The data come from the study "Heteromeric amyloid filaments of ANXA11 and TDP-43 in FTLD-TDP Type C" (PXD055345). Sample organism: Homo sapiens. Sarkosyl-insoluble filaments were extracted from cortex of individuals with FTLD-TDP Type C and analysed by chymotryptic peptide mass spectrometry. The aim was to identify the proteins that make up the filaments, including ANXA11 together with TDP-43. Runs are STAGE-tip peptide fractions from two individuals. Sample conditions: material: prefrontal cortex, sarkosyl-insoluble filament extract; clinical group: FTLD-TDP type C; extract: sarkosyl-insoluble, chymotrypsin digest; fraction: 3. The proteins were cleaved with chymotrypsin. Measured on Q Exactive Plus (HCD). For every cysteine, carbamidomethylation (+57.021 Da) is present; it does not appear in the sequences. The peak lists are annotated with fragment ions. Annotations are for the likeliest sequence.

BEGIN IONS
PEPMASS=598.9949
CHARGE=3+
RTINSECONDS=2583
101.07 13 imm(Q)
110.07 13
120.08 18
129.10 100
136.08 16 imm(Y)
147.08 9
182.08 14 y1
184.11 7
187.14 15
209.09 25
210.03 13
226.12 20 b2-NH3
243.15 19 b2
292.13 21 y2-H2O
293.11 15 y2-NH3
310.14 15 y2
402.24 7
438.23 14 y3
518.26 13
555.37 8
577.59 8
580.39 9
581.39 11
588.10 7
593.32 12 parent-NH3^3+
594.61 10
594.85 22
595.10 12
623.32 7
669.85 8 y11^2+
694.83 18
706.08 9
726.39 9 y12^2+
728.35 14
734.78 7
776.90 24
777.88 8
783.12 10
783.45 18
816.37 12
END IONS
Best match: NKTISTKDQDLIKQY, 0.90
Modifications: none
Molecular formula: C78H131N21O27
Monoisotopic mass: 1793.9523 Da
Organism: Homo sapiens
Stretches of unproven order: N1-K2, S5-I12